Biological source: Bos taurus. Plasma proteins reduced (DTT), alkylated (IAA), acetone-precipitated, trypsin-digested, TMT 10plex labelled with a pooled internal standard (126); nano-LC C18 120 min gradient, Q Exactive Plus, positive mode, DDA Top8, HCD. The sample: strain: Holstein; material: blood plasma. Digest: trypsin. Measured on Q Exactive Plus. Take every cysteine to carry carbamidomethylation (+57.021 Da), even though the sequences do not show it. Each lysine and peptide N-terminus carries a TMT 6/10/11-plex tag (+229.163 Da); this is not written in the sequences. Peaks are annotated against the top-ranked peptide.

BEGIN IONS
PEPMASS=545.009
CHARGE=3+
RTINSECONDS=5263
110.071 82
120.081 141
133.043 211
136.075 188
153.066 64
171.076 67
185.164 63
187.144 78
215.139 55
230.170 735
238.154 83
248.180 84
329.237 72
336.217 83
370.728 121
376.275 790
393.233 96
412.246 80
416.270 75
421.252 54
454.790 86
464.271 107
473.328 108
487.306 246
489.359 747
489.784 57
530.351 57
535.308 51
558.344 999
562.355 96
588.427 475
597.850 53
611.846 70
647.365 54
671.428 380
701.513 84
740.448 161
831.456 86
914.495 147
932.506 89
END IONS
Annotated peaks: 133.043 imm. C(cam) | 187.144 internal TL-CO | 215.139 internal TL | 230.170 tag ion | 329.237 b(1) | 376.275 y(1) | 416.270 b(2) | 487.306 b(3) | 489.359 y(2) | 530.351 a(4) | 558.344 b(4) | 588.427 y(3) | 671.428 b(5) | 701.513 y(4) | 831.456 b(6) | 914.495 b(7)-H2O | 932.506 b(7)
Assignment: VSAALCTLVLK
Confidence: almost certain
Modifications: only the fixed ones
Elemental formula: C68[13C]8H135N15[15N]2O19S
Bonds covered: 10 of 10
From protein: Leucine rich alpha-2-glycoprotein 1 (LRG1, A0AAA9TBW3)
Taxon: Bos taurus
Neutral mass: 1632.005 Da
Stretches of unproven order: none